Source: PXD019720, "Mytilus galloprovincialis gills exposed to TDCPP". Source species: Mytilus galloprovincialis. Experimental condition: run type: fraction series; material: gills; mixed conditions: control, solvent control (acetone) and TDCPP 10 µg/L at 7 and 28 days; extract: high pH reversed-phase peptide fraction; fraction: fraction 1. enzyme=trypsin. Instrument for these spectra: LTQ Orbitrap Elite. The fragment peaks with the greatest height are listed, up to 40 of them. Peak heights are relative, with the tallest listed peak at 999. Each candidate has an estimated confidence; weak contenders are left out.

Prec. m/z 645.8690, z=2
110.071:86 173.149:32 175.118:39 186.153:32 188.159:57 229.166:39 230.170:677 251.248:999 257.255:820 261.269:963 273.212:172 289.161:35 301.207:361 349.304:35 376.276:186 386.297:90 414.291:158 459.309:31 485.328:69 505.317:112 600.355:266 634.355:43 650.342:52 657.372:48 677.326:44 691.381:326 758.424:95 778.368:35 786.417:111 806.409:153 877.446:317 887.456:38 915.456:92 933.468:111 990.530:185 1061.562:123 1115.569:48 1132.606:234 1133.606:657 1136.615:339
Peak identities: y1 +K[TMT6plex] 376.276, y2 +E 505.317, y3 +E 634.355, y4 +G 691.381, y5 +D 806.409, y6 +A 877.446, y7 +I 990.530, b1 +[TMT6plex]-A 301.207, b2 +I 414.291, b3 +A 485.328, b4 +D 600.355, b5 +G 657.372, b6 +E 786.417, b7 +E 915.456, a1 273.212, a2 386.297, a6 758.424, tag ion 230.170
Potential peptides:
1. [TMT6plex]-AIADGEEK[TMT6plex]: 99%
Modifications: a TMT 6/10/11-plex tag on the N-terminus and a TMT 6/10/11-plex tag on K8 | Explained intensity: 42% | Bond coverage: 7 of 7 | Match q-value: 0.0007 | Order not shown by the fragments: none